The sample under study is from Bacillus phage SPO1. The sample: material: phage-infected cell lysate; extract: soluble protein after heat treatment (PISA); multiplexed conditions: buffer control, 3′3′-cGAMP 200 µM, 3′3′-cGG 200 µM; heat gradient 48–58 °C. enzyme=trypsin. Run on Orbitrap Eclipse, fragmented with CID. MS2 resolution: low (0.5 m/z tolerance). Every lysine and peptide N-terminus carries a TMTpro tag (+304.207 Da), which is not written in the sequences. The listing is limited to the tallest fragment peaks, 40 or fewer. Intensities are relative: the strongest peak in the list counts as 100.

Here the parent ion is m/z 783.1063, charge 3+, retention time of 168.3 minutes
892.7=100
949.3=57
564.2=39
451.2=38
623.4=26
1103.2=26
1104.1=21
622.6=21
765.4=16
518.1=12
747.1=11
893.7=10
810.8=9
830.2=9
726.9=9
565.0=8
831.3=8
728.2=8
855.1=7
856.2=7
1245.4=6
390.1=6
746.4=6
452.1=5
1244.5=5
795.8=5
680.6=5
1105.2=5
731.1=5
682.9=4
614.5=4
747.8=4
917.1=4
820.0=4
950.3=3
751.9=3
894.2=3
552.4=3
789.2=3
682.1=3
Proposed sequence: IIAEVSGEPYEQYIK
Estimated confidence: 0.99
Runners-up: none
Modified residues: only the fixed ones | Molecular formula: C96[13C]14H173N19[15N]4O32 | Precursor mass error: +0.1 ppm | Explained intensity: 68% | Bonds covered: 8 of 14 | Termini: one end was not made by the enzyme
Peak labels: 451.2 y1 +K, 564.2 y2 +I, 1244.5 y7, 622.6 y7^2+, 731.1 b4, 830.2 b5 +V, 1103.2 b8 +SGE, 552.4 b8^2+, 682.1 b10^2+ +PY, 747.1 b11^2+ +E, 810.8 b12^2+ +Q, 892.7 b13^2+ +Y, 949.3 b14^2+ +I, 390.1 a1, 452.1 y1 13C, 1104.1 b8 13C